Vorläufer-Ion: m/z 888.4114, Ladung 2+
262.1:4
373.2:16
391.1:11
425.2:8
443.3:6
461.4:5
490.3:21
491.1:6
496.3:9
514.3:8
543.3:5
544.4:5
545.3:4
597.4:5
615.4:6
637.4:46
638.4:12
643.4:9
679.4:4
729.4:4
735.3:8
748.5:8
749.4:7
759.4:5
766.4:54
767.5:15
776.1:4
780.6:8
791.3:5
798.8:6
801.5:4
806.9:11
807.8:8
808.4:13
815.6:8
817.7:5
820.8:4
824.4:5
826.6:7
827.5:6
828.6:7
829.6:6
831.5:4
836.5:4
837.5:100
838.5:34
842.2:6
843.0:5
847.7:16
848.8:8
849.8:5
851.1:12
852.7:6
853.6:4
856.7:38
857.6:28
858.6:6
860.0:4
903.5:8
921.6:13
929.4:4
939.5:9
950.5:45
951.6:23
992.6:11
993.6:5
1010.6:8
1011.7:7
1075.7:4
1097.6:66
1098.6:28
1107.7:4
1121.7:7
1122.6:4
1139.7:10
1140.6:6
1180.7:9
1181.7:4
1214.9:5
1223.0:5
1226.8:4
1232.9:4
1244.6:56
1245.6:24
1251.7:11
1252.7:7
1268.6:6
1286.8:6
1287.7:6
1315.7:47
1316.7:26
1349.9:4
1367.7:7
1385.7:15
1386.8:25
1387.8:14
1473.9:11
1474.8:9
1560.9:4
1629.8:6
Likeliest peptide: AGSSSAAM(+15.99)FLAEFVEDK
Probability correct: 99%
Formula: C77H118N18O28S
Monoisotopic mass: 1774.8084 Da
Mass error: -0.1 ppm
Bond coverage: 14 of 16
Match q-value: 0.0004
From protein: Probable cytosol aminopeptidase (pepA, Q600J3)
Location: 409-425
Protein's organism: Mesomycoplasma hyopneumoniae
Measured neutral mass: 1774.808 Da
Stretches of unproven order: A1-S3
Annotation: 262.1 y2; 373.2 y3-H2O or b5-NH3; 391.1 y3; 443.3 b6-H2O; 461.4 b6; 490.3 y4; 491.1 y4 iso1; 514.3 b7-H2O; 637.4 y5; 638.4 y5 iso1; 679.4 b8; 766.4 y6; 767.5 y6 iso1; 808.4 b9-H2O; 837.5 y7; 838.5 y7 iso1; 921.6 b10-H2O; 939.5 b10; 950.5 y8; 951.6 y8 iso1; 992.6 b11-H2O; 993.6 b11-H2O iso1; 1010.6 b11; 1097.6 y9; 1098.6 y9 iso1; 1121.7 b12-H2O; 1122.6 b12-H2O iso1; 1139.7 b12; 1140.6 b12 iso1; 1244.6 y10; 1245.6 y10 iso1; 1268.6 b13-H2O; 1315.7 y11; 1316.7 y11 iso1; 1367.7 b14-H2O; 1385.7 b14; 1386.8 y12; 1387.8 y12 iso1; 1473.9 y13; 1474.8 y13 iso1; 1560.9 y14; 1629.8 b16

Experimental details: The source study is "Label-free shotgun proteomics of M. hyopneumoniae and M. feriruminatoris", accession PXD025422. The study's record names Mesomycoplasma hyopneumoniae 232 and Mycoplasma feriruminatoris. Conditions of this sample: strain: 232; material: cells; medium: Hayflick medium without glucose with 0.5% sodium pyruvate; time: 48 h growth. Digestion was done with trypsin. Spectra were acquired by CID fragmentation; the instrument was LTQ Orbitrap Velos. The fragment scans are low resolution (about ±0.5 m/z).